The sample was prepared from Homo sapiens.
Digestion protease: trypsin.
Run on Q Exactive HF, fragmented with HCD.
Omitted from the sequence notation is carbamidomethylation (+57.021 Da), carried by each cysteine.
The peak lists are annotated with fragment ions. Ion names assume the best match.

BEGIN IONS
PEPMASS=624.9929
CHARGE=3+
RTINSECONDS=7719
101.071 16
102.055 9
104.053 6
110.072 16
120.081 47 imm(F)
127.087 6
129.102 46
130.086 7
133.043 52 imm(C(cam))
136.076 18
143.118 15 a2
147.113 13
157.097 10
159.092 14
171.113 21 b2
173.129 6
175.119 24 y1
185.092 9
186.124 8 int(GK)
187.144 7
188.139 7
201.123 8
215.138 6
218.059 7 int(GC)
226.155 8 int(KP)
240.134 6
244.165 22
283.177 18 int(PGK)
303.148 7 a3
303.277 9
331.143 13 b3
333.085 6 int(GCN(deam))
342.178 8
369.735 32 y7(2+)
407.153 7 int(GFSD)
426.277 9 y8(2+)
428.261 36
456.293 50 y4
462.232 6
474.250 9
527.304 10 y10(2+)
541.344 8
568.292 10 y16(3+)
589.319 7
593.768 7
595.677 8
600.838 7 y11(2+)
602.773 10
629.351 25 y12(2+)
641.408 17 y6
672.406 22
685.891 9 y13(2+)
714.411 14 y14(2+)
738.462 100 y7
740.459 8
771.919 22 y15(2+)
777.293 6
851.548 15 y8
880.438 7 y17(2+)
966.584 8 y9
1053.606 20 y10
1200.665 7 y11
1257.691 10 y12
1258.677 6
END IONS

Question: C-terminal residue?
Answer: Arginine (R).

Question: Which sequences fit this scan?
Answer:
1. LGCN(deam)GLGFSDLPGKPLAR, probability 0.99